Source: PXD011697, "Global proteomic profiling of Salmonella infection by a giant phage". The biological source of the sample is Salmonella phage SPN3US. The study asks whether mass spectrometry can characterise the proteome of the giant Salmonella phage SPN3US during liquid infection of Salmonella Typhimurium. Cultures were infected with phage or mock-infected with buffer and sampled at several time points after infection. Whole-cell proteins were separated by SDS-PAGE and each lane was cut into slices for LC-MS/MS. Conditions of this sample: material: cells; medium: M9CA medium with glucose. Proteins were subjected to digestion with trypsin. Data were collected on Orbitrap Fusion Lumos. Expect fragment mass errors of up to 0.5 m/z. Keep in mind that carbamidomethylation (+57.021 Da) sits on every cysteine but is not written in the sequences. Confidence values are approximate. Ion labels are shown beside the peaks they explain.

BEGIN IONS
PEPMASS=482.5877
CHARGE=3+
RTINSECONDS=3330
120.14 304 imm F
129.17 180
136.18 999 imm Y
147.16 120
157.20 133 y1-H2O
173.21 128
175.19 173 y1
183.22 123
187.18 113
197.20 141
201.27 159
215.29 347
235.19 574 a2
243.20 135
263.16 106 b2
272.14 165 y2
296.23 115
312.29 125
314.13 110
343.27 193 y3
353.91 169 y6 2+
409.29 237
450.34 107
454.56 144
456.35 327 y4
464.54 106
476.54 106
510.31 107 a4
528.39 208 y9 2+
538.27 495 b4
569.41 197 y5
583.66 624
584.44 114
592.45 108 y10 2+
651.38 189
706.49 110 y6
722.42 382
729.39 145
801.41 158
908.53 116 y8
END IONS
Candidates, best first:
* YVQFSDHIIAPR - 99%
PTMs: none; Chemical formula: C67H100N18O18; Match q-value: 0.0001; Neutral mass: 1444.741 Da